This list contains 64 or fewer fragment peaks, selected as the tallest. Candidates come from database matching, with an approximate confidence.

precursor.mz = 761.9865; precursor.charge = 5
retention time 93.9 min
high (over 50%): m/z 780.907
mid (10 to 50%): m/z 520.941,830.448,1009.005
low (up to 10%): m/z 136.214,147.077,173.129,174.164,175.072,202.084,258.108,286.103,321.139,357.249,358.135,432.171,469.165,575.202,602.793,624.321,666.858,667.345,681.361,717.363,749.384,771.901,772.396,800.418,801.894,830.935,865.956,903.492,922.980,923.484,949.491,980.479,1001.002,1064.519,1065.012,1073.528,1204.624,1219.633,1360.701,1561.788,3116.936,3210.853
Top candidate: SSEQLAQFRSLLSNVEGDNAVPMQHNNRPTQPLK
Reliability: 90%
Modifications: none
Molecular formula: C161H261N51O54S
Mass error: -0.1 ppm
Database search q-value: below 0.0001
From protein: Carbonic anhydrase 1 (CA1, P00915)
Location: 220-253
Species: Homo sapiens
Stretches of unproven order: E3-Q4, L5-L11, L12-N14, P22-M23, Q24-Q31, P32-K34
Fragment ions: y13++ = 780.907, y13+++ = 520.941, y14++ = 830.448, y18++ = 1009.005, b14-H2O++ = 772.396, y19++ = 1073.528, b3-H2O+ = 286.103, b20-H2O++ = 1065.012, y11++ = 666.858, b15++ = 830.935, y3+ = 357.249, a2+ = 147.077, y15++ = 865.956, b14+ = 1561.788, b4+ = 432.171, y13-H2O++ = 771.901, y16++ isotope = 923.484, b11++ = 624.321, y19-H2O++ = 1064.519, y16++ = 922.980, int(EQ) = 258.108, int(GDNA) = 358.135, y17++ = 980.479, b2+ = 175.072

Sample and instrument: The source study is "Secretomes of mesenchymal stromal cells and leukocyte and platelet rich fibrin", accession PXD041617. The biological material was derived from Homo sapiens. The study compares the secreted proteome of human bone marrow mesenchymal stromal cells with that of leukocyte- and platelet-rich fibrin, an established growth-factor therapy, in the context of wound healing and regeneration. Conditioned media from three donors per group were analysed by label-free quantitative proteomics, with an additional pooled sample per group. Enzyme: trypsin. Spectra were recorded on LTQ Orbitrap Elite using HCD fragmentation.